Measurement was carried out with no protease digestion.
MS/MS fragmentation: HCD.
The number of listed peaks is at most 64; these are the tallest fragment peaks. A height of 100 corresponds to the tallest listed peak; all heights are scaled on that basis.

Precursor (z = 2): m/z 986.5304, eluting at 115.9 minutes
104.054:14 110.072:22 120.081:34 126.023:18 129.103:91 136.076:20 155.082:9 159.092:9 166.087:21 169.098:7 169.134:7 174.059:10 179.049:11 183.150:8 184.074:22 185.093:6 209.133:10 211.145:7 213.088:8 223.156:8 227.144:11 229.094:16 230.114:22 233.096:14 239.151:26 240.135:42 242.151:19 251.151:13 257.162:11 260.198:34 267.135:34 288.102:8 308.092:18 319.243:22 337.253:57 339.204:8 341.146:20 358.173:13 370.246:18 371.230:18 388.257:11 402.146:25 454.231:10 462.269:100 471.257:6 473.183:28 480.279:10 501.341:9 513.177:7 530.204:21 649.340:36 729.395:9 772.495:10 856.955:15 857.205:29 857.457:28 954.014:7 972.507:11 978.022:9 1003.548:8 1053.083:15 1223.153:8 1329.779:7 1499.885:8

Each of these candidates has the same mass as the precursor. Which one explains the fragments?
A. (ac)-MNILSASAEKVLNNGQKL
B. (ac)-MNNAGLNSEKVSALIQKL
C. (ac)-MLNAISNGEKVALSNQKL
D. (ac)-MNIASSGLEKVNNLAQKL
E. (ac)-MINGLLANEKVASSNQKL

Answer: B ((ac)-MNNAGLNSEKVSALIQKL).

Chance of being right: 99%
Fragment assignments: {"260.198": "y(2) +KL", "388.257": "y(3) +Q", "501.341": "y(4) +I", "772.495": "y(7) +SAL", "1329.779": "y(12)", "1499.885": "y(14) +GL", "174.059": "b(1) +(ac)-M", "288.102": "b(2) +N", "402.146": "b(3) +N", "473.183": "b(4) +A", "530.204": "b(5) +G", "370.246": "y(3)-H2O", "371.230": "y(3)-NH3", "513.177": "b(5)-NH3", "978.022": "p-NH3++", "104.054": "Imm-M"}